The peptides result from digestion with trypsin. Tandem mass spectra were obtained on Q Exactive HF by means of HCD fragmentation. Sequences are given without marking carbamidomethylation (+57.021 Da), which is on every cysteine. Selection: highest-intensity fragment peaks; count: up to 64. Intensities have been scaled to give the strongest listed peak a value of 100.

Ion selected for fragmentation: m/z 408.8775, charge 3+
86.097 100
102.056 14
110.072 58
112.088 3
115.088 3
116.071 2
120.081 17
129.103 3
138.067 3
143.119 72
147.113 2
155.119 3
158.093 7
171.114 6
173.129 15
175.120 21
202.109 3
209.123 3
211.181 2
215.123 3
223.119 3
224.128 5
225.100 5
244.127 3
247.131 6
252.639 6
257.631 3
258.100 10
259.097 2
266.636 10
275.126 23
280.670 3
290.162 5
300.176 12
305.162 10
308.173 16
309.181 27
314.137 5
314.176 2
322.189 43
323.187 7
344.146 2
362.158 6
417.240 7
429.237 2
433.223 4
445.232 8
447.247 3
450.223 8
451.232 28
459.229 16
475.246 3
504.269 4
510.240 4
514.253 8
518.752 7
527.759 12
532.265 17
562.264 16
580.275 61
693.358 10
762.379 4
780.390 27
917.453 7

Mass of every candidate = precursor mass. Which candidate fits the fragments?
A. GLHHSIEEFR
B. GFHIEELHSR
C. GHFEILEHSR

A - GLHHSIEEFR. Totals of matched b and y ions: 15 for A, 1 for B and 1 for C.

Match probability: 0.99
Marked peaks: [(175.12, "y1"), (322.19, "y2"), (451.23, "y3"), (580.28, "y4"), (693.36, "y5"), (780.39, "y6"), (917.45, "y7"), (459.23, "y7²⁺"), (527.76, "y8²⁺"), (171.11, "b2"), (308.17, "b3"), (445.23, "b4"), (223.12, "b4²⁺"), (532.27, "b5"), (266.64, "b5²⁺"), (158.09, "y1-NH3"), (305.16, "y2-NH3"), (433.22, "y3-H2O"), (562.26, "y4-H2O"), (762.38, "y6-H2O"), (450.22, "y7-H2O²⁺"), (518.75, "y8-H2O²⁺"), (290.16, "b3-H2O"), (514.25, "b5-H2O"), (257.63, "b5-H2O²⁺"), (314.18, "b6-H2O²⁺"), (143.12, "a2"), (417.24, "a4"), (504.27, "a5"), (225.10, "internal-HS"), (247.13, "internal-HH-CO"), (275.13, "internal-HH"), (344.15, "internal-HHS-H2O"), (362.16, "internal-HHS"), (475.25, "internal-LHHS"), (86.10, "Imm-L/I"), (102.06, "Imm-E"), (110.07, "Imm-H"), (112.09, "Imm-R-NH3"), (120.08, "Imm-F")]